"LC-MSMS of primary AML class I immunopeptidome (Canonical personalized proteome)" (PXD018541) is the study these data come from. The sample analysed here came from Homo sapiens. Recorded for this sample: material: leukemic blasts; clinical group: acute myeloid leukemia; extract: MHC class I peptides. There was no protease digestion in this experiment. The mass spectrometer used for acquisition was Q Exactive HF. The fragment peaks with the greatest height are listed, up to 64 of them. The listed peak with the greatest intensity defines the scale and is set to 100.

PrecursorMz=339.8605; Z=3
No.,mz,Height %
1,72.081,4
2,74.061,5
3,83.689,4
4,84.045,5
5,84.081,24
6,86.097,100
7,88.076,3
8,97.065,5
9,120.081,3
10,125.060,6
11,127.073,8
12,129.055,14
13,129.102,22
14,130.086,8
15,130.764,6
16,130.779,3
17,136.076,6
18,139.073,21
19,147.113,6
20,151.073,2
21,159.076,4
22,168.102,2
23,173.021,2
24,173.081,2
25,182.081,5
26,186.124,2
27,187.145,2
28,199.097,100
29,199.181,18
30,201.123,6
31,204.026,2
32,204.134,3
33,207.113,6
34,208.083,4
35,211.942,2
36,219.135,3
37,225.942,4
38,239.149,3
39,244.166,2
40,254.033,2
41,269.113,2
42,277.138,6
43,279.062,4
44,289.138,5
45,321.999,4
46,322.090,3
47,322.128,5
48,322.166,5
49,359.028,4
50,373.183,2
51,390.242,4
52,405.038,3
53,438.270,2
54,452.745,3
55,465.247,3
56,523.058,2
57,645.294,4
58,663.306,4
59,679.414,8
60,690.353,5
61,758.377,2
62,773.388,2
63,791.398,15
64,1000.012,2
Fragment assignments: 147.113 = y1 +K, 74.061 = y1++, 204.134 = y2 +G, 690.353 = y6, 791.398 = y7 +T, 452.745 = y8++ +I, 129.102 = y1-H2O, 130.086 = y1-NH3, 186.124 = y2-H2O, 773.388 = y7-H2O, 199.181 = a2, 373.183 = int TDR, 84.045 = imm(Q-NH3), 84.081 = imm(K-NH3), 86.097 = imm(L/I)
Hits:
#1 IITDRQSGK	very high, 99%
Modified residues: none
Elemental formula: C42H76N14O15
Precursor mass error: -1.8 ppm
Explained intensity: 42%
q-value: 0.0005
Source protein: Heterogeneous nuclear ribonucleoproteins A2/B1 (HNRNPA2B1, P22626)
Residues: 143-151
Taxon: Homo sapiens
Precursor neutral mass: 1016.560 Da
Residues the ladder does not order: D4-S7